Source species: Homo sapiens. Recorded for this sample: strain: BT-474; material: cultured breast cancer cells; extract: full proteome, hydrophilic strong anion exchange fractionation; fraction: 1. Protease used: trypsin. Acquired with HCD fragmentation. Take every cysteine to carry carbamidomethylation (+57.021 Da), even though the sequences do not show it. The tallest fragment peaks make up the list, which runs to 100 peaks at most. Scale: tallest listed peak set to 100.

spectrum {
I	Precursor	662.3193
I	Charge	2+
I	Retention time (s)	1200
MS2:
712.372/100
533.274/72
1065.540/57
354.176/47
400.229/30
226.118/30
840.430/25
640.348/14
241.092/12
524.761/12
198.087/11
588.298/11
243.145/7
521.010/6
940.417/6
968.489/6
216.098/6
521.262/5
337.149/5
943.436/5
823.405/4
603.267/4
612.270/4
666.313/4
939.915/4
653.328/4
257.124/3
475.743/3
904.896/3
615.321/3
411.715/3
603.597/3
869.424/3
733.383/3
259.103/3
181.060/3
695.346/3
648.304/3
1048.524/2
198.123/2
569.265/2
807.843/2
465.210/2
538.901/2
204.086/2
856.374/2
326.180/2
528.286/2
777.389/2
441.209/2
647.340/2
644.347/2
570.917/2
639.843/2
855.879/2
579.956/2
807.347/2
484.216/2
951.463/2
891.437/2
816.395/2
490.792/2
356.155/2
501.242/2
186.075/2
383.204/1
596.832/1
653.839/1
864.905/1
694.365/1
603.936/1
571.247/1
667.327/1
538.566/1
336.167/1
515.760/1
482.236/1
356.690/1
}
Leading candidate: (carb)-SQPQQPSQPQR
Confidence: near certain, 99%
Molecular formula: C53H86N20O20
Theoretical neutral mass: 1322.6327 Da
Precursor mass error: -6.6 ppm
Cleavages seen: 7 of 10
Taxon: Homo sapiens
Fragment assignments: SQ-H2O internal 198.087, QP-CO internal 198.123, SQ internal 216.098, QP internal 226.118, b2-H2O 241.092, QQ internal 257.124, b2 259.103, QPQ internal 354.176, b3 356.155, y6 2+ 356.690, y3-NH3 383.204, y3 400.229, y7-H2O 2+ 411.715, QQPS internal 441.209, y8-H2O 2+ 475.743, QPQQ internal 482.236, b4 484.216, y9-NH3 2+ 524.761, y4 528.286, y9 2+ 533.274, y10-H2O 2+ 588.298, b5 612.270, y5 615.321, y6-H2O 694.365, y6-NH3 695.346, y6 712.372, y7-NH3 823.405, y7 840.430, y8-NH3 951.463, y8 968.489, y9-NH3 1048.524, y9 1065.540